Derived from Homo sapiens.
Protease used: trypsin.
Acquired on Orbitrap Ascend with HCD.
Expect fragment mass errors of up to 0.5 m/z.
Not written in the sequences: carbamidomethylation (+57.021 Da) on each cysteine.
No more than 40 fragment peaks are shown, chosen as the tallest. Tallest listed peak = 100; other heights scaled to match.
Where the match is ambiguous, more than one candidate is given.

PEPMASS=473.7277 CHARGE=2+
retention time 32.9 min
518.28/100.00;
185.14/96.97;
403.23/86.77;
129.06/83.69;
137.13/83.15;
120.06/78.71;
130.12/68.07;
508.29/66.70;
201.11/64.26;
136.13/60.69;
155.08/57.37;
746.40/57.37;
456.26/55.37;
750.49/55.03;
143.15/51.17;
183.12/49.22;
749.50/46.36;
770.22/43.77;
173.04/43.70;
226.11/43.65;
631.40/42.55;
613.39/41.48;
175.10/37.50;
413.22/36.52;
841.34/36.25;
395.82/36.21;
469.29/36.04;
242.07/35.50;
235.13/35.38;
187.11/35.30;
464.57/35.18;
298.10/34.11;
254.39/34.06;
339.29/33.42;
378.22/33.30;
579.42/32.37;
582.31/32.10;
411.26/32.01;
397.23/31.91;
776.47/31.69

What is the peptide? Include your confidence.
EADLDFAR[Label:13C(6)15N(4)] (high)

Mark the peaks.
185.14 y1
403.23 y3
518.28 y4
631.40 y5
746.40 y6
201.11 b2
183.12 b2-H2O
298.10 b3-H2O
173.04 a2
464.57 prec-H2O++
120.06 F immonium